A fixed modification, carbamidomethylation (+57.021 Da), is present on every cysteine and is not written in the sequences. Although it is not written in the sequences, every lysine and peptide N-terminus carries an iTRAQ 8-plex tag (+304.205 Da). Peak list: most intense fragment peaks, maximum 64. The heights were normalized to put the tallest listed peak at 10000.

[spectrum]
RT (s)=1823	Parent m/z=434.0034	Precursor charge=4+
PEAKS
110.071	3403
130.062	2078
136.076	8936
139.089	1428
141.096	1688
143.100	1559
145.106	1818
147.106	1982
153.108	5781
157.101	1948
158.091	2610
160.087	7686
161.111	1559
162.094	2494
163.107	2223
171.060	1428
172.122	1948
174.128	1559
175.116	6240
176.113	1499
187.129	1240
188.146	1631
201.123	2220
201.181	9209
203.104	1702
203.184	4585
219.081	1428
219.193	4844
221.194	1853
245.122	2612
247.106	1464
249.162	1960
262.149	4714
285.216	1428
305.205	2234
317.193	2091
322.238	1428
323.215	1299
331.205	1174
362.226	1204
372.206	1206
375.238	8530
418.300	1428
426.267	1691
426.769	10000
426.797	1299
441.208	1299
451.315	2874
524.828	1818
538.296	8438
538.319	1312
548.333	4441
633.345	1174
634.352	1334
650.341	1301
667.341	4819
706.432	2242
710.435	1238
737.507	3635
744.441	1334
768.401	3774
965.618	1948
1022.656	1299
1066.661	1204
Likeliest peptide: KDLTEYLSR [0.99]
Chemical formula: C63[13C]14H129N19[15N]2O23
Calculated mass: 1731.9981 Da
Precursor error: -7.8 ppm
Explained intensity: 36%
Bond coverage: 8 of 8
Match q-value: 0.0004
Protein: Heterogeneous nuclear ribonucleoprotein D-like (Hnrnpdl, Q9Z130)
Position in protein: 43-51
Precursor neutral mass: 1731.984 Da
Marked peaks: 136.076 [immonium Y], 158.091 [y1-17], 175.116 [y1], 245.122 [y2-17], 262.149 [y2], 375.238 [y3], 426.769 [b2^2+], 524.828 [b4-18^2+], 538.296 [y4], 667.341 [y5], 737.507 [b1], 965.618 [b3], 1066.661 [b4]

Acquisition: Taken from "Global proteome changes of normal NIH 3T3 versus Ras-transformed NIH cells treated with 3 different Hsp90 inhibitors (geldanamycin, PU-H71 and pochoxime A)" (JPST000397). Organism of origin: Mus musculus. Sample details: material: cultured fibroblast cells; time: 24 h treatment; medium: DMEM with 10% fetal bovine serum; mixed in run: normal NIH-3T3 and Ras-transformed NIH-3T3 cells treated with vehicle (DMSO), geldanamycin, PU-H71 or pochoxime A. Proteolysis was carried out with trypsin. Run on TripleTOF 5600.